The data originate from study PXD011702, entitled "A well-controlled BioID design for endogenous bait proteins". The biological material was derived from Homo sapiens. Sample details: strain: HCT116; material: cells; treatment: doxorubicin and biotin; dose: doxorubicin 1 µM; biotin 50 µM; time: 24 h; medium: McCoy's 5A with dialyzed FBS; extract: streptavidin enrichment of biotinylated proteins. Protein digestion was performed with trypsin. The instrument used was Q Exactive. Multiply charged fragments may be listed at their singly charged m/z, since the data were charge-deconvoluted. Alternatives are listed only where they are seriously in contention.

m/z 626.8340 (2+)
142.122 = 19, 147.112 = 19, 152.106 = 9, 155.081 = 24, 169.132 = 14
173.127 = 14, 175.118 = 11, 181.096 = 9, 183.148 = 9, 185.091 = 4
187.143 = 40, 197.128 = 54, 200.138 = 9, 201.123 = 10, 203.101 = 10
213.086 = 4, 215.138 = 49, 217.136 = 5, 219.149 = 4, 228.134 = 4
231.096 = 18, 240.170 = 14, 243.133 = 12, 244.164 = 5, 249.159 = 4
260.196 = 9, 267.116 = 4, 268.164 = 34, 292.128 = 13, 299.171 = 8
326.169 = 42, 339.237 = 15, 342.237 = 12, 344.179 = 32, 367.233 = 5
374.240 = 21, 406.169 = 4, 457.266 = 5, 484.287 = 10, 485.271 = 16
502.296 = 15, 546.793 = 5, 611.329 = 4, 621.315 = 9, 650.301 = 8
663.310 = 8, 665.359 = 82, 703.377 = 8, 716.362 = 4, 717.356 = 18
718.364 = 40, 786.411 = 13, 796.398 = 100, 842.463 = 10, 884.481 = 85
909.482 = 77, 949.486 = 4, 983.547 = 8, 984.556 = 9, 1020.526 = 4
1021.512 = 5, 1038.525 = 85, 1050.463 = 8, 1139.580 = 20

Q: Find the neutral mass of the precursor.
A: 1251.653 Da, i.e. (m/z − 1.00728) × 2.

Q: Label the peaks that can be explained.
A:
147.112 → y1
260.196 → y2
374.240 → y3
502.296 → y4
665.359 → y5
796.398 → y6
909.482 → y7
1038.525 → y8
1139.580 → y9
215.138 → b2
344.179 → b3
457.266 → b4
484.287 → y4-H2O
485.271 → y4-NH3
197.128 → b2-H2O
326.169 → b3-H2O
187.143 → a2
200.138 → NL-CO internal
203.101 → TE-CO internal
213.086 → TE-H2O internal
228.134 → NL internal
231.096 → TE internal
243.133 → EL internal
292.128 → YQ internal
406.169 → YQN internal

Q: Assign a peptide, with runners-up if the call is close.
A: LTELMYQNLK (prob. 99%)

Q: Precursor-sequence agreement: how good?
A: With a calculated m/z of 626.8339, the error comes to +0.1 ppm.

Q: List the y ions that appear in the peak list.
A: y1, y2, y3, y4, y5, y6, y7, y8 and y9.